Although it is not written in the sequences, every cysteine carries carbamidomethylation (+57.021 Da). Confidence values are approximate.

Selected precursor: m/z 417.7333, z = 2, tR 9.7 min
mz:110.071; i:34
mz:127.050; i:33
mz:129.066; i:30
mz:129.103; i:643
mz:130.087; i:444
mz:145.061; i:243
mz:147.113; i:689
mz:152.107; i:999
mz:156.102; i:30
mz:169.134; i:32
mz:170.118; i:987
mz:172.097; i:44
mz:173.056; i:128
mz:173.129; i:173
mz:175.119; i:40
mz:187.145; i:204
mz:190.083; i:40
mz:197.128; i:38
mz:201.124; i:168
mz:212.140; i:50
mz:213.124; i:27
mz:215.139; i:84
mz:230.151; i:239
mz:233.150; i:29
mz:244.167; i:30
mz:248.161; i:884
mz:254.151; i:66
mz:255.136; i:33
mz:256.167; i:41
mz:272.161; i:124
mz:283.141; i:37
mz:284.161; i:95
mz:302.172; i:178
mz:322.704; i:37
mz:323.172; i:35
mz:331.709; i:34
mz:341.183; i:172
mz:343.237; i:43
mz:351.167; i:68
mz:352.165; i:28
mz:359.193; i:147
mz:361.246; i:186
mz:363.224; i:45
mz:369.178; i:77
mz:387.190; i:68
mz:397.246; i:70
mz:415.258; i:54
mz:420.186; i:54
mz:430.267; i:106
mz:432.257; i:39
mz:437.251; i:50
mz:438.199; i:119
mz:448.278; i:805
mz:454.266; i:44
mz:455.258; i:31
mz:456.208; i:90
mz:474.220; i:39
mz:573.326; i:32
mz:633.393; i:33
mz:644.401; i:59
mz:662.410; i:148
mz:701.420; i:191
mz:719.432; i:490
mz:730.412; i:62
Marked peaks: 129.10 -> y1-H2O+, 130.09 -> y1-NH3+, 145.06 -> a2+, 147.11 -> y1+, 173.06 -> b2+, 173.13 -> int. SL-CO, 187.15 -> int. LT-CO, 197.13 -> int. LT-H2O, 201.12 -> int. SL, 215.14 -> int. LT, 230.15 -> y2-H2O+, 244.17 -> int. GK[hydroxyisobutyryl]-CO, 248.16 -> y2+, 272.16 -> int. GK[hydroxyisobutyryl], 284.16 -> int. K[hydroxyisobutyryl]S-H2O, 302.17 -> int. K[hydroxyisobutyryl]S, 322.70 -> y5-H2O++, 331.71 -> y5++, 343.24 -> y3-H2O+, 359.19 -> a3+, 361.25 -> y3+, 369.18 -> b3-H2O+, 387.19 -> b3+, 397.25 -> int. K[hydroxyisobutyryl]SL-H2O, 415.26 -> int. K[hydroxyisobutyryl]SL, 430.27 -> y4-H2O+, 448.28 -> y4+, 456.21 -> b4-H2O+, 474.22 -> b4+, 644.40 -> y5-H2O+, 662.41 -> y5+, 701.42 -> y6-H2O+, 719.43 -> y6+
Top candidate: DGK[hydroxyisobutyryl]SLTK, very likely
Mods: hydroxyisobutyrylation on K3; Theoretical neutral mass: 833.4494 Da; Precursor mass error: +3.1 ppm; Cleavages seen: 6 of 6; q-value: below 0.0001; From protein: Isocitrate dehydrogenase [NAD] subunit alpha, mitochondrial (Idh3a, Q9D6R2); Position in protein: 337-343; Protein's organism: Mus musculus; Neutral mass: 833.452 Da

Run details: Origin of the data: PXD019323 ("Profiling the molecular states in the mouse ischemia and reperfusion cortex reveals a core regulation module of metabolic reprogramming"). Species sampled: Mus musculus. The proteins were cleaved with trypsin. Spectra from Q Exactive Plus, fragmentation method HCD.